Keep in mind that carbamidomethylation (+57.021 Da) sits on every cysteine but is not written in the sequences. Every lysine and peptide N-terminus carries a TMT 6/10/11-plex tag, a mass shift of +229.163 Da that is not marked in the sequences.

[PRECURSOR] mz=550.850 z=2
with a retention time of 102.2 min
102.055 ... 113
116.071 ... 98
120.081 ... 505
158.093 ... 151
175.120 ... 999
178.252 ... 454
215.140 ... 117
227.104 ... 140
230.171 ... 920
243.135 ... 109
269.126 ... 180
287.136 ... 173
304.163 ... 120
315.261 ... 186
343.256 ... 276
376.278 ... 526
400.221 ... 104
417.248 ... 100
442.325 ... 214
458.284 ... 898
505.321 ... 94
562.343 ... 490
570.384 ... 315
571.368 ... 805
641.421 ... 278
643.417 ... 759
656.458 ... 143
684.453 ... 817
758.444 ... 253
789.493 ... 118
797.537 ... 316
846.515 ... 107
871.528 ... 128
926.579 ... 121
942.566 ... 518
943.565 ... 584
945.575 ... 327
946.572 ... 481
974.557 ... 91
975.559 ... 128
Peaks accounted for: [(175.12, "y1 +R"), (304.16, "y2 +E"), (417.25, "y3 +L"), (643.42, "y5 +LI"), (758.44, "y6 +D"), (343.26, "b1 +L"), (458.28, "b2 +D"), (571.37, "b3 +L"), (684.45, "b4 +I"), (797.54, "b5 +L"), (926.58, "b6 +E"), (158.09, "y1-NH3"), (287.14, "y2-NH3"), (400.22, "y3-NH3"), (315.26, "a1"), (656.46, "a4"), (215.14, "internal-LE-CO"), (243.14, "internal-LE"), (102.06, "E immonium"), (230.17, "cleaved tag")]
Assignment: LDLILER, probability 50% / LDIILER, probability 50%
Leucine and isoleucine cannot be told apart here.
Precursor neutral mass: 1099.685 Da

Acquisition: The analysed material came from Desulfitobacterium hafniense DCB-2. Conditions of this sample: strain: DCB-2; material: cells; extract: OFF-Gel peptide fraction; fraction: 02. The peptides come from proteins digested with trypsin. Setup: Orbitrap Fusion Lumos, HCD.